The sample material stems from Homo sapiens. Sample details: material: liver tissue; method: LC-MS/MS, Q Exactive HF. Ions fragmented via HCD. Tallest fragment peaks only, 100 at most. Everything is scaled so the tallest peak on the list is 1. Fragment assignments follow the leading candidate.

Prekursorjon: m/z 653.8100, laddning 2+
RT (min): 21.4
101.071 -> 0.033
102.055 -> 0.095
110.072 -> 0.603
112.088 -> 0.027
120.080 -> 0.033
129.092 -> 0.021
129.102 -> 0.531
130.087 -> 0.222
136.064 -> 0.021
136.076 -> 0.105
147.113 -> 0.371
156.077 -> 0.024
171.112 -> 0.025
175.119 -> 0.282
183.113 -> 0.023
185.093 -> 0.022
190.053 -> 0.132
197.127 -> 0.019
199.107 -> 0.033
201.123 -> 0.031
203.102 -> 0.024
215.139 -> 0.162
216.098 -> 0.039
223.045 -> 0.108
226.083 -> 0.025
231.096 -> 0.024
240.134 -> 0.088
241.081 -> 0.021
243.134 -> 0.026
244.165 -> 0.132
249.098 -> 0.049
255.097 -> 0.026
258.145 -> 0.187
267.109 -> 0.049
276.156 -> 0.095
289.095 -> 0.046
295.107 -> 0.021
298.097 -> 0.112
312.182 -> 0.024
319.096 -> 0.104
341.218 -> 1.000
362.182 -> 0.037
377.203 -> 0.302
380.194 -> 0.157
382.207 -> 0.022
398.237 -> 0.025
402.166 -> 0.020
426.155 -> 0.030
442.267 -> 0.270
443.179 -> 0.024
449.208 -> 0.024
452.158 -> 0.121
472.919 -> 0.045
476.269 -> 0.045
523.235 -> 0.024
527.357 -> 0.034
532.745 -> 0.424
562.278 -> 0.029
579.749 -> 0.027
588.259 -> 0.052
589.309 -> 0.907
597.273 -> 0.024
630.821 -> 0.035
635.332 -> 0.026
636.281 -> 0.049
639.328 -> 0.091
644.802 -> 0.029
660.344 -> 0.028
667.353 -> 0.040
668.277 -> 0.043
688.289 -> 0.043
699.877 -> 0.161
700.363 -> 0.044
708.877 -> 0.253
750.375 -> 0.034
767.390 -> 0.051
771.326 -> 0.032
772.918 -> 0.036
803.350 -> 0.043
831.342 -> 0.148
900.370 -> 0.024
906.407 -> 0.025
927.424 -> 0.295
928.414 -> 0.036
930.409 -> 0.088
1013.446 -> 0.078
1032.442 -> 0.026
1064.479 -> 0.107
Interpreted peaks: 147.113 = y(1) | 276.156 = y(2) | 377.203 = y(3) | 476.269 = y(4) | 639.328 = y(5) | 767.390 = y(6) | 927.424 = y(7) | 1064.479 = y(8) | 532.745 = y(8)++ | 597.273 = y(9)++ | 243.134 = b(2) | 380.194 = b(3) | 668.277 = b(5) | 831.342 = b(6) | 930.409 = b(7) | 129.102 = y(1)-H2O | 130.087 = y(1)-NH3 | 258.145 = y(2)-H2O | 750.375 = y(6)-NH3 | 588.259 = y(9)-H2O++ | 362.182 = b(3)-H2O | 1013.446 = b(8)-H2O | 215.139 = a(2) | 803.350 = a(6) | 644.802 = prec-H2O++ | 426.155 = internal HC[+57.0215]Q | 452.158 = internal C[+57.0215]QY | 101.071 = imm. Q | 102.055 = imm. E | 110.072 = imm. H | 136.076 = imm. Y
First choice: LEHC[+57.0215]QYVTEK
Certainty: 99%
Formula: C56H87N15O19S
Calculated monoisotopic mass: 1305.6023 Da
Precursor error: +2.4 ppm
Explained intensity: 49%
Bond coverage: 9 of 9
Source protein: Fructose-bisphosphate aldolase B (ALDOB, P05062)
Position in protein: 199-208
Organism: Homo sapiens
Measured neutral mass: 1305.605 Da